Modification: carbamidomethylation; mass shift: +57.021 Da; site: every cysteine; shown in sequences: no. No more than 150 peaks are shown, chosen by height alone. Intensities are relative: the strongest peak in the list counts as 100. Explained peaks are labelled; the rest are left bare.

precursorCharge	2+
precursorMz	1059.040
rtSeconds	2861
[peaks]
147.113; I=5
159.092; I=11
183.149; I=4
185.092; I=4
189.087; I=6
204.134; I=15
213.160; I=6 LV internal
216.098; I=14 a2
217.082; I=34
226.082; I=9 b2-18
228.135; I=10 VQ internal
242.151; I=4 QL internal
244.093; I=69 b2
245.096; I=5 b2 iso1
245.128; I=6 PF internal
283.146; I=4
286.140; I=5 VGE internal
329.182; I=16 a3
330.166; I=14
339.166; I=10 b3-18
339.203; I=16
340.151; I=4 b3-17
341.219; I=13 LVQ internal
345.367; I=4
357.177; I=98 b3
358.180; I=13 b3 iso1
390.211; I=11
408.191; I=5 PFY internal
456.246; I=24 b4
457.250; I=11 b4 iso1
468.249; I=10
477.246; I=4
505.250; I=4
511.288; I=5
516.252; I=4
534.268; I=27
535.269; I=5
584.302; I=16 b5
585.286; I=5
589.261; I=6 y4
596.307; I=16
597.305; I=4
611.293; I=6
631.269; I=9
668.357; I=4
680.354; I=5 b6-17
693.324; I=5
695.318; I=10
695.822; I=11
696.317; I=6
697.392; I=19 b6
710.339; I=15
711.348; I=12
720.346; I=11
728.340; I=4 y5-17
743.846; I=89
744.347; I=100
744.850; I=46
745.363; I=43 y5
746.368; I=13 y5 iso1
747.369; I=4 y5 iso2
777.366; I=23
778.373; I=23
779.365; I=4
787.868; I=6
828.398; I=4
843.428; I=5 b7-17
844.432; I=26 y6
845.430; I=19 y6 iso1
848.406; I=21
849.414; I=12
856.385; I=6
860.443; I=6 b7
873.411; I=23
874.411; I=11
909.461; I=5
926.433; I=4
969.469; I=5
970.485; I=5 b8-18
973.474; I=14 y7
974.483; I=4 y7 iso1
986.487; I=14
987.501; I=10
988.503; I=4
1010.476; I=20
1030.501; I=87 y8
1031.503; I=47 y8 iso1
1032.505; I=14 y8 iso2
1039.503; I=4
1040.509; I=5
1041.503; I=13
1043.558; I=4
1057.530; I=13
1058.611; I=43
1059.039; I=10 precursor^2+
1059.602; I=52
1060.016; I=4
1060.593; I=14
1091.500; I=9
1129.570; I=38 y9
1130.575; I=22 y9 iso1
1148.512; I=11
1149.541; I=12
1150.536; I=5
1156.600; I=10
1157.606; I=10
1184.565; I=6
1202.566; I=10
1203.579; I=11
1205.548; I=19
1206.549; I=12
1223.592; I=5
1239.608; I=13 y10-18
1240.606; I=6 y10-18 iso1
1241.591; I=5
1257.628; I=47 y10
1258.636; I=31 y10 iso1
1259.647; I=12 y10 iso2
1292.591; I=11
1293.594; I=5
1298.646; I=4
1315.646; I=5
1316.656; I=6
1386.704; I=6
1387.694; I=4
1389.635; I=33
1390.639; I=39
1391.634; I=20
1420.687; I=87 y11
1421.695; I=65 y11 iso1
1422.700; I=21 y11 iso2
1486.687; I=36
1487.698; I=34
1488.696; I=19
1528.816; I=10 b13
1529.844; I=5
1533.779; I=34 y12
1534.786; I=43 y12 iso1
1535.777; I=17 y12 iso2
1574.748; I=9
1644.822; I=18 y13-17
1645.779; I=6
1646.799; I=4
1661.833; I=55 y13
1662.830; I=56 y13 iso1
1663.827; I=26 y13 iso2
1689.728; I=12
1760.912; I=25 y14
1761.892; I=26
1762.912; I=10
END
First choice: NELVQLYQVGEVRPFYY
Reliability: 99%
PTMs: none | Calculated mass: 2116.0629 Da | Cleavages seen: 12 of 16 | Source protein: Beta-1,4-glucuronyltransferase 1 (B4GAT1, O43505) | Residues: 273-289 | Organism: Homo sapiens | Precursor neutral mass: 2116.065 Da

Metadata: The sample under study is from Homo sapiens. Sample conditions: run type: fraction series; strain: Hep3B; material: cells; health: hepatocellular carcinoma; method: Q Exactive, data-dependent LC-MS/MS; fraction: fraction 11. Method used for fragmentation: HCD.